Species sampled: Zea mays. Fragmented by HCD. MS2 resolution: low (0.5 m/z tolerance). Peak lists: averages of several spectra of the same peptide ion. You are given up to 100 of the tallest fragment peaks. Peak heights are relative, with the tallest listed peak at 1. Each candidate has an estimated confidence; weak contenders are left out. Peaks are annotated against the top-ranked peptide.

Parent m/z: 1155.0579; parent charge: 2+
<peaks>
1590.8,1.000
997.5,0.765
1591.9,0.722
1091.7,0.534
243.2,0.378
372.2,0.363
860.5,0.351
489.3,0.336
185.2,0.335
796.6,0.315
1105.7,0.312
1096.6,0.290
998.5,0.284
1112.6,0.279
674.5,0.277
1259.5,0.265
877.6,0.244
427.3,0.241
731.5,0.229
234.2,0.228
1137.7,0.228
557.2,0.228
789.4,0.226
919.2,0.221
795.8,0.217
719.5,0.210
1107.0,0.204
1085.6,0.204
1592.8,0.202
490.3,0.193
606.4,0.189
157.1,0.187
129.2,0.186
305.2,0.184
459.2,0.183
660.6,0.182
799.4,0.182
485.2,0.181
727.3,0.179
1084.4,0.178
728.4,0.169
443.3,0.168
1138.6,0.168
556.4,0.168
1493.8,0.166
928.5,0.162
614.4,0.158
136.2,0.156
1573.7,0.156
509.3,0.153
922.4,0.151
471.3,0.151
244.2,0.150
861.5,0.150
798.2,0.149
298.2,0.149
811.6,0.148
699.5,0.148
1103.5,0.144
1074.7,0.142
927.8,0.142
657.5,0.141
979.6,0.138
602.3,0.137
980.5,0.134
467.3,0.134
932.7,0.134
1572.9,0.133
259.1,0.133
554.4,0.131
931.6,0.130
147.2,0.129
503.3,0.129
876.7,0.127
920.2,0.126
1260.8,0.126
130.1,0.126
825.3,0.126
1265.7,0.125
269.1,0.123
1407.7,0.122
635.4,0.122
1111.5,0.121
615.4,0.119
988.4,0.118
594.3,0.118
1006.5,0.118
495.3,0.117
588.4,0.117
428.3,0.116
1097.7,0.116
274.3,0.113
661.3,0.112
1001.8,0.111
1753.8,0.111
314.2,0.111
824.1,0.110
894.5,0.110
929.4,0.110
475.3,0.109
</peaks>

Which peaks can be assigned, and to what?
y1 +K at 147.2, y2 +S at 234.2, y3 +A at 305.2, y5 +PS at 489.3, y8 +EGN at 789.4, y9 +A at 860.5, y10 +H at 997.5, y11 +V at 1096.6, y12 +Y at 1259.5, y14 +SF at 1493.8, y15 +P at 1590.8, y16 +Y at 1753.8, y16^2 at 877.6, y18^2 +EE at 1006.5, b2 +AI at 185.2, b3 +L at 298.2, b4 +E at 427.3, b5 +E at 556.4, b6 +Y at 719.5, y1-H2O at 129.2, y5-H2O at 471.3, y15-NH3 at 1573.7, a2 at 157.1, imm(Y) at 136.2, y9 isotope at 861.5, y10 isotope at 998.5, y11 isotope at 1097.7, y15 isotope at 1591.9

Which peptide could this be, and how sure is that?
{"AILEEYPSFYVHAEGNPSASK": "near certain, 99%"}

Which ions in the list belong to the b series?
b2, b3, b4, b5 and b6.